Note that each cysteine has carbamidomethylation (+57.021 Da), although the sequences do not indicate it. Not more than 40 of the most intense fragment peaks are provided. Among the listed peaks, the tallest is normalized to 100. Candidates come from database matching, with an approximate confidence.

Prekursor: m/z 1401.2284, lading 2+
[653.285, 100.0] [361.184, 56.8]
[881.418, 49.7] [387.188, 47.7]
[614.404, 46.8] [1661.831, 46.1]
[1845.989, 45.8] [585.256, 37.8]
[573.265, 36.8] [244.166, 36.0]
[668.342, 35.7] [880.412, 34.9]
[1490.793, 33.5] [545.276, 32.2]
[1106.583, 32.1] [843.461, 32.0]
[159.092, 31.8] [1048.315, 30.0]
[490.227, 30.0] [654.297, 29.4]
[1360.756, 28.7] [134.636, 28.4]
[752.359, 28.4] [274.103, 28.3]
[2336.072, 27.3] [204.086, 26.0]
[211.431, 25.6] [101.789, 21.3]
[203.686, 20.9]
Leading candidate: GSELWLGVDALGLNIYEQNDRLTPK
Certainty: high, 90%
PTMs: none | Formula: C125H197N33O40 | Precursor error: +1.0 ppm | Explained intensity: 31% | Cleavages seen: 6 of 24 | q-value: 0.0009 | Neutral mass: 2800.442 Da | Residues the ladder does not order: G1-E3, L6-Q18, N19-D20, R21-T23, P24-K25
Annotated peaks: 387.188 (b4); 614.404 (y5); 573.265 (b5); 244.166 (y2); 668.342 (b6-H2O); 1106.583 (y20-NH3²⁺); 843.461 (y7); 159.092 (imm W); 274.103 (b3)

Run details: The specimen is from Homo sapiens. Conditions of this sample: run type: fraction series; material: kidney cortex biopsy, pooled; fraction: gel slice 10. Proteins were subjected to digestion with trypsin. Data acquired on Q Exactive HF.